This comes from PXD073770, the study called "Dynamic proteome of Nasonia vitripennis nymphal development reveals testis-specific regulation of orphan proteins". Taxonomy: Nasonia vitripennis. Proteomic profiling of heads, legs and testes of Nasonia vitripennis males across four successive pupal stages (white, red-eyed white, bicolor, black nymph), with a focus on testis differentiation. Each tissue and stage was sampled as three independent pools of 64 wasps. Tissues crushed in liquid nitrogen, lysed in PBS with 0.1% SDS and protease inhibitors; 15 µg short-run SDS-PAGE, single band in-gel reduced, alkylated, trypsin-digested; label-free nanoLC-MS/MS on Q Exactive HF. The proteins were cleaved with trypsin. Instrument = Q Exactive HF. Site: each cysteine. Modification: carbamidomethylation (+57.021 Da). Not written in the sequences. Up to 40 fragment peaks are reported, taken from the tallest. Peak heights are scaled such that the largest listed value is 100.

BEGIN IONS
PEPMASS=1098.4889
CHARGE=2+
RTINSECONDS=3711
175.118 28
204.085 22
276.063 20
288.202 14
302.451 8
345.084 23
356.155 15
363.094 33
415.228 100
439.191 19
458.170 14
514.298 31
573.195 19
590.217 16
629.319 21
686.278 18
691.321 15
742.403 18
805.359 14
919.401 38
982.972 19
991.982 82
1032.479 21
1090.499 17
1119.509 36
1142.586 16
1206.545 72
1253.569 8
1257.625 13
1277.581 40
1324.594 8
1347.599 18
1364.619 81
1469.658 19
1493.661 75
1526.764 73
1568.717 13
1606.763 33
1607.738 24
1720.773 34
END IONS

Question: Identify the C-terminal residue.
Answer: Arginine, i.e. R.

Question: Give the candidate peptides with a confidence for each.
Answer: CDSLNLESASSLNNCNELR (0.99)

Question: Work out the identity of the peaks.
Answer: 175.118: y1 | 276.063: b2 | 288.202: y2 | 345.084: b3-H2O | 363.094: b3 | 458.170: b4-H2O | 573.195: b5-NH3 | 590.217: b5 | 686.278: b6-NH3 | 691.321: y5 | 805.359: y6 | 919.401: b8 | 1032.479: y8 | 1119.509: y9 | 1206.545: y10 | 1277.581: b12 | 1347.599: y12-NH3 | 1364.619: y12 | 1493.661: y13 | 1606.763: y14 | 1720.773: y15

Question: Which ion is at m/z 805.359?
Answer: m/z 805.359 is y6: the last 6 residues (NCNELR), charge 1+.